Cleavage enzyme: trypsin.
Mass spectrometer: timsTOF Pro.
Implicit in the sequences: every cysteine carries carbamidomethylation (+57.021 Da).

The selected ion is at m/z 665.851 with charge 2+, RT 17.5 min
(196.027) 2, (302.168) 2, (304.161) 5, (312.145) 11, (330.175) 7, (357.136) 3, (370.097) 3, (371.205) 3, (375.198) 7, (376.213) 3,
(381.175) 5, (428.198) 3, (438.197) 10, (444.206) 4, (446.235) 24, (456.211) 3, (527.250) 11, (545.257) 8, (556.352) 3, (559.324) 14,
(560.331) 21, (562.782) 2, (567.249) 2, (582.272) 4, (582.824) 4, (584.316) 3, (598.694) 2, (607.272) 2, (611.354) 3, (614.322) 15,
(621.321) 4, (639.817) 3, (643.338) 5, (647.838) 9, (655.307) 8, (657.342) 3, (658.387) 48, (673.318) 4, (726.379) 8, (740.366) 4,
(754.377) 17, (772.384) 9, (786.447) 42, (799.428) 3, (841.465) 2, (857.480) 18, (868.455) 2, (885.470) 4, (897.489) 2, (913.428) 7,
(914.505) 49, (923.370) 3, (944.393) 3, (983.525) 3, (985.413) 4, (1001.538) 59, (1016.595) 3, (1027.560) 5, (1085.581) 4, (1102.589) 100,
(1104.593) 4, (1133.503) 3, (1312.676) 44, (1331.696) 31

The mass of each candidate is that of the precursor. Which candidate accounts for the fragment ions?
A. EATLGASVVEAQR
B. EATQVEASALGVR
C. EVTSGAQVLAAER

Option C.

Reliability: 99%
Matched peaks: y2 (304.161), y3 (375.198), y4 (446.235), y5 (559.324), y6 (658.387), y7 (786.447), y8 (857.480), y9 (914.505), y10 (1001.538), y11 (1102.589), b6 (545.257), b7 (673.318), b8 (772.384), b9 (885.470), y9-NH3 (897.489), y10-H2O (983.525), b5-H2O (456.211), b6-H2O (527.250), b7-H2O (655.307), b8-H2O (754.377), a3 (302.168), prec-NH3^2 (657.342)